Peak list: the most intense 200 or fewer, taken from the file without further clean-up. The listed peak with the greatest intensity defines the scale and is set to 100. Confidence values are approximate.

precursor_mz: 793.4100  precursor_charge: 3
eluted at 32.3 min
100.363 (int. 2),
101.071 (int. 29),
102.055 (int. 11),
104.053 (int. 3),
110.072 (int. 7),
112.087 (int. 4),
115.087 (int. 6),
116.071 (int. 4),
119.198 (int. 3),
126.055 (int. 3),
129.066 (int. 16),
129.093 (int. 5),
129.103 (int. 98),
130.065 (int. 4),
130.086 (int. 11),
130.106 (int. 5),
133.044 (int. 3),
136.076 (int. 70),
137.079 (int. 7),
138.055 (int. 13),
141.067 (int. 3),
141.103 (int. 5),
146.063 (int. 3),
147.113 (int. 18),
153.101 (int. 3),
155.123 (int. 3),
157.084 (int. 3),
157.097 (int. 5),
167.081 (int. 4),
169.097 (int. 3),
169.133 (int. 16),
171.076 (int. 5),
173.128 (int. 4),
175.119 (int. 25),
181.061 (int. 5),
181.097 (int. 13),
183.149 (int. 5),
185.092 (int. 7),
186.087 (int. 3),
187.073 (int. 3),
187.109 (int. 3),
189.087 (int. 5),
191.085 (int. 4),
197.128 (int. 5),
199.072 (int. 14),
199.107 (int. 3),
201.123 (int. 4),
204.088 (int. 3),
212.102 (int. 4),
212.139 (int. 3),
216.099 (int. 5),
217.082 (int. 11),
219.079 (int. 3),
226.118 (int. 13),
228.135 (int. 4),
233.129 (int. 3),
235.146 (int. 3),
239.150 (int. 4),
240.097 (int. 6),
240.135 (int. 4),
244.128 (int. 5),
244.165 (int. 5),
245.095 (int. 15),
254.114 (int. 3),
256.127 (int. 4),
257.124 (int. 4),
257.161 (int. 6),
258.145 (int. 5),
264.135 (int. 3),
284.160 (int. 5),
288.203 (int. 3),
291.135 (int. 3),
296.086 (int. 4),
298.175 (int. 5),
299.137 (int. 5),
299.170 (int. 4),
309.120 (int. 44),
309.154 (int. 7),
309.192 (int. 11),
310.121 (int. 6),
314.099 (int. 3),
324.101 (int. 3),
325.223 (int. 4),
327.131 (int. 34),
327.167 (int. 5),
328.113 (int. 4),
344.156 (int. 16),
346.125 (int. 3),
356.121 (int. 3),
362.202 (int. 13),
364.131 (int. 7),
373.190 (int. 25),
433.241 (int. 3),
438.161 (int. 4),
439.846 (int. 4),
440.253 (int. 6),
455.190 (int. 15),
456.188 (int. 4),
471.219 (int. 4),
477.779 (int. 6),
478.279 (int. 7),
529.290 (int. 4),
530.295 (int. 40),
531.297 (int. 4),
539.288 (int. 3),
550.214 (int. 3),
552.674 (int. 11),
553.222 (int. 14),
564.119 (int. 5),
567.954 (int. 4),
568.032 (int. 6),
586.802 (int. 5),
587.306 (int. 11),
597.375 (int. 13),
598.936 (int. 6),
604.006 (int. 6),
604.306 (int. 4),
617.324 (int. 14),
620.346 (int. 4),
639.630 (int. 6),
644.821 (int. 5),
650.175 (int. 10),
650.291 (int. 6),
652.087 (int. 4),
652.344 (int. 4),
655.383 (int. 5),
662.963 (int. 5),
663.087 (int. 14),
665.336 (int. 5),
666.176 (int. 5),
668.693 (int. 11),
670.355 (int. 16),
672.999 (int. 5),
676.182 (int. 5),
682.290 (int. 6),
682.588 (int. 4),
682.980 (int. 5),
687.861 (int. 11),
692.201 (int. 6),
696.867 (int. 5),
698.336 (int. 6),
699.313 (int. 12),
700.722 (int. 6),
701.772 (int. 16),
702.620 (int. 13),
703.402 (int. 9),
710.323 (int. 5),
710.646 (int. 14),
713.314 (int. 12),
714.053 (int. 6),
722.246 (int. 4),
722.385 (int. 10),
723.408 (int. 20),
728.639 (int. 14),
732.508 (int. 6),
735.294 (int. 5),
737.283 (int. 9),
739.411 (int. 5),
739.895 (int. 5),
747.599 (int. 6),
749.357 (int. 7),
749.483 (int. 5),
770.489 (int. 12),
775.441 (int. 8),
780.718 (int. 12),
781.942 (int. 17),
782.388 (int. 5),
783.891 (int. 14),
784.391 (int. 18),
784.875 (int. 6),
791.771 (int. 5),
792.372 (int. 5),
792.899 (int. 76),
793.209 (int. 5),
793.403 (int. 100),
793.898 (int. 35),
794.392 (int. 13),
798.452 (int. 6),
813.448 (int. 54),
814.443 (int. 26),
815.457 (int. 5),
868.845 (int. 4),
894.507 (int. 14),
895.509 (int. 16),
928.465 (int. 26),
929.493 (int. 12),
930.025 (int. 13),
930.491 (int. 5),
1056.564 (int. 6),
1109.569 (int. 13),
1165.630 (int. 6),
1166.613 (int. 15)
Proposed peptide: Q(+0.98)SQQPMKPISPVKDPVSPASQK (speculative) or QSQQ(+0.98)PMKPISPVKDPVSPASQK (speculative) or QSQQPMKPISPVKDPVSPASQK with an M+1 precursor (speculative) or QSQ(+0.98)QPMKPISPVKDPVSPASQK (speculative)
Protein's organism: Homo sapiens
Explained peaks (best match): 101.071 -> immonium Q | 102.055 -> a1 | 104.053 -> immonium M | 129.103 -> y1-H2O | 130.086 -> y1-NH3 | 130.106 -> y1-H2O+i | 147.113 -> y1 | 189.087 -> a2 | 199.072 -> b2-H2O | 217.082 -> b2 | 256.127 -> internal SPA | 257.161 -> y2-H2O | 258.145 -> y2-NH3 | 284.160 -> internal SPV | 298.175 -> internal PIS | 325.223 -> internal PVK | 327.131 -> b3-H2O | 328.113 -> b3-NH3 | 344.156 -> internal SQQ | 362.202 -> y3 | 433.241 -> y4 | 440.253 -> internal PVKD | 455.190 -> b4-H2O | 530.295 -> y5 | 531.297 -> y5+i | 553.222 -> b5-NH3 | 617.324 -> y6 | 670.355 -> y13^2 | 775.441 -> y15^2 | 813.448 -> y8 | 928.465 -> y9 | 1056.564 -> y10

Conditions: The sample comes from Homo sapiens. Recorded for this sample: material: peripheral blood mononuclear cells; treatment: untreated control; extract: nuclear proteins; method: Q Exactive LC-MS/MS. Digestion was done with trypsin. Fragmentation method: HCD.